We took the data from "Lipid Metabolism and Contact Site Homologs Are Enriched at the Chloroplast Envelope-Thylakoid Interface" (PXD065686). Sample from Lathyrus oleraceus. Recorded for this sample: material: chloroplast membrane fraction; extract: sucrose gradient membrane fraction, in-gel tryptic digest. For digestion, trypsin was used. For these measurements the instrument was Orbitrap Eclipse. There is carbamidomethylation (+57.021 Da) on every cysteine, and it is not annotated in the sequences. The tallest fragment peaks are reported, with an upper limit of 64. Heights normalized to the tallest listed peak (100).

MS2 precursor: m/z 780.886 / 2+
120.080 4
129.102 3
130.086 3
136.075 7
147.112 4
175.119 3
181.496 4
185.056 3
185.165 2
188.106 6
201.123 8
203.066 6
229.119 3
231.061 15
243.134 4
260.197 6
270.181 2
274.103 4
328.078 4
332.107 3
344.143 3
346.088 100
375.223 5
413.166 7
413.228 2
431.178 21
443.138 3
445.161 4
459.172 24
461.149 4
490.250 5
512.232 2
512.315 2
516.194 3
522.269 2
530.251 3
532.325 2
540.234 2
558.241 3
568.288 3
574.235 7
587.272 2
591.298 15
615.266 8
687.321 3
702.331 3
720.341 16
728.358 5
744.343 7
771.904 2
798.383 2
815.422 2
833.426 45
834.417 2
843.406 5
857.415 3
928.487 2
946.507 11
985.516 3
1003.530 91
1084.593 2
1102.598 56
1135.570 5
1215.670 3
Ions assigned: 147.112: y1; 260.197: y2; 375.223: y3; 490.250: y4; 591.298: y5; 720.341: y6; 833.426: y7; 946.507: y8; 1003.530: y9; 1102.598: y10; 1215.670: y11; 231.061: b2; 346.088: b3; 459.172: b4; 558.241: b5; 615.266: b6; 129.102: y1-H2O; 130.086: y1-NH3; 702.331: y6-H2O; 815.422: y7-H2O; 985.516: y9-H2O; 1084.593: y10-H2O; 328.078: b3-H2O; 540.234: b5-H2O; 203.066: a2; 431.178: a4; 201.123: internal DI-CO; 229.119: internal DI; 243.134: internal LE; 270.181: internal IVG; 332.107: internal TDD; 344.143: internal DDI; 461.149: internal ETDD
Matches: {"DDDIVGILETDDIK": "99%"}
Molecular formula: C66H109N15O28; Cleavages seen: 12 of 13; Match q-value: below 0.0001; Source protein: 20 kDa chaperonin, chloroplastic (KIW84_013778, A0A9D5GY82); Taxon: Pisum sativum; Neutral mass: 1559.757 Da; Order not shown by the fragments: none